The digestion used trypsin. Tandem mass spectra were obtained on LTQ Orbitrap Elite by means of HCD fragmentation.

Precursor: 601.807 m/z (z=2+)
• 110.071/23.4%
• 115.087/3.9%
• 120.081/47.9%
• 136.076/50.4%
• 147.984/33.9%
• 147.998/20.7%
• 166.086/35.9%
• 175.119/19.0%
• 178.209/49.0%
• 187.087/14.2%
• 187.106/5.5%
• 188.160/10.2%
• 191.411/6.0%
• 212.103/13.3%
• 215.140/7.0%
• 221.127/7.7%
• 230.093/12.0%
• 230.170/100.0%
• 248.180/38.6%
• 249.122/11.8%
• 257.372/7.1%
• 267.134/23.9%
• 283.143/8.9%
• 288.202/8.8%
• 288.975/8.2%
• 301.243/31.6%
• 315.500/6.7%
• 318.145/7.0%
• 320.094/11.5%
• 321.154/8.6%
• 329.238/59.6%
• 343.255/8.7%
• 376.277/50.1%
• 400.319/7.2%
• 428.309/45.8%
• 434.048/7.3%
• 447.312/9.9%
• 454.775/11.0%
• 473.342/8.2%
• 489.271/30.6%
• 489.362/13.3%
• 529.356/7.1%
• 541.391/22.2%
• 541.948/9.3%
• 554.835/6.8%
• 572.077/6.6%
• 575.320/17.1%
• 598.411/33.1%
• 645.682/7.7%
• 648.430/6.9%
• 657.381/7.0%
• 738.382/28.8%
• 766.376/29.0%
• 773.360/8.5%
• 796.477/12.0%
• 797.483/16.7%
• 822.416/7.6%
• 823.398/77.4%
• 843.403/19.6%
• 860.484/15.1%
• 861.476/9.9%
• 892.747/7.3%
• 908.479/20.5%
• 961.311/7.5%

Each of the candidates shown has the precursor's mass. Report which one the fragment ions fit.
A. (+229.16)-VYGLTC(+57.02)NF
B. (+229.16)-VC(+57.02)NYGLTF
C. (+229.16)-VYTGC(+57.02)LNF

Answer: B

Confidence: 0.99
Peak assignments: 230.170: whole tag | 823.398: b5 | 329.238: b1 | 136.076: Imm-Y | 120.081: Imm-F | 166.086: y1 | 301.243: a1 | 489.271: b2 | 766.376: b4 | 738.382: a4 | 267.134: y2 | 575.320: a3 | 249.122: y2-18